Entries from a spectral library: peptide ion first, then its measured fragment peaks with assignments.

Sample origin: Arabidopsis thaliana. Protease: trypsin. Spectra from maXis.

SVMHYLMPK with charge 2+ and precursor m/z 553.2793
[
209.5708 = 0.023
227.1789 = 0.295
233.1159 = 0.178
235.1428 = 0.197
244.1646 = 1.000 (y2)
250.0868 = 0.241
269.1078 = 0.311
277.1498 = 0.175
279.1451 = 0.202
287.1334 = 0.241
296.1226 = 0.151
300.1475 = 0.208
301.1283 = 0.460
302.1148 = 0.270
312.2018 = 0.117
316.1162 = 0.267
336.0862 = 0.170
340.1864 = 0.301
380.2283 = 0.184
395.2262 = 0.235
396.2027 = 0.937
414.2109 = 0.724
423.2209 = 0.220
427.2072 = 0.694
432.1689 = 0.478
441.7310 = 0.194
455.2062 = 0.660 (b4)
458.2483 = 0.203
467.1746 = 0.132
470.2029 = 0.156
475.2098 = 0.165
483.8045 = 0.182
487.7769 = 0.178
488.2973 = 0.229 (y4)
493.2018 = 0.194
502.3307 = 0.191
512.6968 = 0.209
514.2071 = 0.142
516.3198 = 0.234
528.2864 = 0.215
590.2764 = 0.408 (a5)
591.2562 = 0.221
600.2578 = 0.072 (b5-H2O)
606.3340 = 0.209
618.2642 = 0.644 (b5)
659.3922 = 0.173
676.2924 = 0.355
686.3519 = 0.220
703.3631 = 0.196 (a6)
720.3574 = 0.227
731.3598 = 0.384 (b6)
745.3730 = 0.306
766.4272 = 0.252
]
Confidence: fairly high, 95%

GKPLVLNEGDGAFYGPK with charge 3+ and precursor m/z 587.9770
[
244.0916 = 0.195 (int DGA)
244.1641 = 0.164 (y2)
260.1987 = 0.444
268.1655 = 0.109
283.1454 = 0.243
288.2036 = 0.139
301.1872 = 0.559 (y3)
310.2117 = 0.309 (int PLV)
312.1546 = 0.379
330.1649 = 0.547
338.2055 = 0.113
371.2282 = 0.113
381.2234 = 0.154
385.2556 = 0.248
389.2365 = 0.146
395.2616 = 0.134
409.2209 = 0.150
415.2537 = 0.165
423.2982 = 0.246 (int PLVL)
443.2508 = 0.278
447.2170 = 0.175
455.7692 = 0.188
464.2502 = 0.412 (y4)
467.3301 = 0.138 (a5)
476.2691 = 0.256
478.3022 = 0.135 (b5-NH3)
494.3212 = 0.205
495.3285 = 0.283 (b5)
501.2759 = 0.218
506.2896 = 0.120
513.3147 = 0.331
518.2587 = 0.161
520.3179 = 0.111
522.3060 = 0.197
537.3362 = 0.173 (int PLVLN)
571.3452 = 0.296
579.2975 = 0.114
579.7872 = 0.165
585.3573 = 0.139
585.8185 = 0.186
591.3420 = 0.486
600.3420 = 0.114
608.4128 = 0.210 (b6)
611.3162 = 0.843 (y5)
635.3496 = 0.111
649.3604 = 0.111
660.3828 = 0.840
661.3481 = 0.139
682.3564 = 0.300 (y6)
705.4243 = 0.161 (b7-NH3)
713.4233 = 0.215
722.4554 = 0.235 (b7)
739.3753 = 0.661 (y7)
752.3302 = 0.225
773.4680 = 0.547
819.3760 = 0.108
854.4048 = 0.544 (y8)
865.4129 = 0.208
910.5310 = 0.145
911.4245 = 1.000 (y9)
948.5078 = 0.222
966.4510 = 0.193
1022.4417 = 0.107
1040.4640 = 0.241 (y10)
]
Confidence: high, 99%